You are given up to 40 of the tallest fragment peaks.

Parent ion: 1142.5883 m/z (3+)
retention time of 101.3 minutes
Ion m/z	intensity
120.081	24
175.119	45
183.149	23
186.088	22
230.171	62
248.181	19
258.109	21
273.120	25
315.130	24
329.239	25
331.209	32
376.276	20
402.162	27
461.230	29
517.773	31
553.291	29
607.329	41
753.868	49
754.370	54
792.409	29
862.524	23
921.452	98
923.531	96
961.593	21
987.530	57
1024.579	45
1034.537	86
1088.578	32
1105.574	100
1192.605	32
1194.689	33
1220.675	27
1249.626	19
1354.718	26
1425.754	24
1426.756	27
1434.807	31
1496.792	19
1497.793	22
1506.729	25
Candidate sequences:
  (+229.16)-VYDANELASGQEVLFAAC(+57.02)GITPGLLM(+15.99)EGVR, 0.90
PTMs: a TMT 6/10/11-plex tag on the N-terminus, carbamidomethylation on C18 and oxidation on M26
Formula: C147[13C]4H242N37[15N]O48S2
Calculated monoisotopic mass: 3424.7210 Da
Mass error: +6.4 ppm
Matched intensity: 76%
Bonds covered: 13 of 29
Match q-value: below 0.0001
Order not shown by the fragments: Y2-D3, A4-N5, Q11-E12, V13-I20, P22-E27, G28-V29
Assigned peaks: [(1105.574, "b8+"), (921.452, "b6+"), (923.531, "y9-CH4SO+"), (1034.537, "b7+"), (230.171, "cleaved tag"), (987.530, "y9+"), (1024.579, "y10-CH4SO+"), (175.119, "y1+"), (607.329, "b3+"), (1194.689, "y12-CH4SO+"), (1192.605, "b9+"), (1088.578, "y10+"), (331.209, "y3+"), (792.409, "b5+"), (1426.756, "y14-CH4SO+ isotope"), (402.162, "int SGQE"), (1354.718, "y13-CH4SO+"), (329.239, "b1+"), (273.120, "int SGQ"), (1506.729, "b12+"), (120.081, "immonium F"), (315.130, "int ANE"), (1425.754, "y14-CH4SO+"), (1497.793, "y15-CH4SO+ isotope"), (186.088, "int AN"), (258.109, "int QE"), (1496.792, "y15-CH4SO+"), (1249.626, "b10+")]

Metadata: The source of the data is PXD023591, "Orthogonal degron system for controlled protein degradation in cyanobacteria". The material is from Synechococcus elongatus PCC 7942 = FACHB-805. Sample details: strain: PCC 7942; method: TMT labelling, nanoLC-MS/MS Q Exactive HF-X, HCD DDA; mixed conditions: uninduced, 2 h induced, 4 h induced degron system (3 replicates each). Cleaved with trypsin.